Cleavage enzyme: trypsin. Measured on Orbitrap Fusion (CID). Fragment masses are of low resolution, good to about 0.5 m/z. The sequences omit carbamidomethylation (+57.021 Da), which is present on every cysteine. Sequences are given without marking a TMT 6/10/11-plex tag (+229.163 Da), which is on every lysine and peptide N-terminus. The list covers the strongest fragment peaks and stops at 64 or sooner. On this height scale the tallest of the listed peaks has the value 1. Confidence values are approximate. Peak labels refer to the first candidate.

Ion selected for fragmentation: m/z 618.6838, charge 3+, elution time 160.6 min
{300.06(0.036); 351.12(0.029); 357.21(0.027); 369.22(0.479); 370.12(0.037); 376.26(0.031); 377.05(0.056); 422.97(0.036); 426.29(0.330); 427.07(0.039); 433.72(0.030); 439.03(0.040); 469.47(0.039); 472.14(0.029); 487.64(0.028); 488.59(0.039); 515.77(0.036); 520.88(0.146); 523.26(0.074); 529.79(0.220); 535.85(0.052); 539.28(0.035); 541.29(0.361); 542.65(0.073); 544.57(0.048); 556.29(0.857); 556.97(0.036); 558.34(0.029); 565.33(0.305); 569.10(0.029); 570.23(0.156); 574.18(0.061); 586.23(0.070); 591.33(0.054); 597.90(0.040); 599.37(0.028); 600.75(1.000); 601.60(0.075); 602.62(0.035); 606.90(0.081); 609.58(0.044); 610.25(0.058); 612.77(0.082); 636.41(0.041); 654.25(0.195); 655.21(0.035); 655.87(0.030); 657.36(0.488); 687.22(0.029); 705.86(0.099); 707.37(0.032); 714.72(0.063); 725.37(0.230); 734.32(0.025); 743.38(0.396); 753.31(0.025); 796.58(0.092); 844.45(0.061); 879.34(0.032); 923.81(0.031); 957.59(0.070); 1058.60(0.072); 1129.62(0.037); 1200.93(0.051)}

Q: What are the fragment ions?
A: 600.75: b9++ | 556.29: b8-H2O++ | 657.36: b10++ | 369.22: y3 | 743.38: b12++ | 541.29: y5 | 426.29: y4 | 565.33: b8++ | 725.37: y7 | 529.79: b7++ | 654.25: y6 | 520.88: b7-H2O++ | 705.86: b11-H2O++ | 796.58: y8 | 612.77: p-H2O+++ | 523.26: y5-H2O | 1058.60: b7 | 957.59: b6 | 844.45: b5 | 636.41: y6-H2O | 370.12: y3 iso1 | 1129.62: b8 | 655.21: y6 iso1 | 707.37: y7-H2O

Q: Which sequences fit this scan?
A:
1. LLIDCLTAALDGPPR (99%)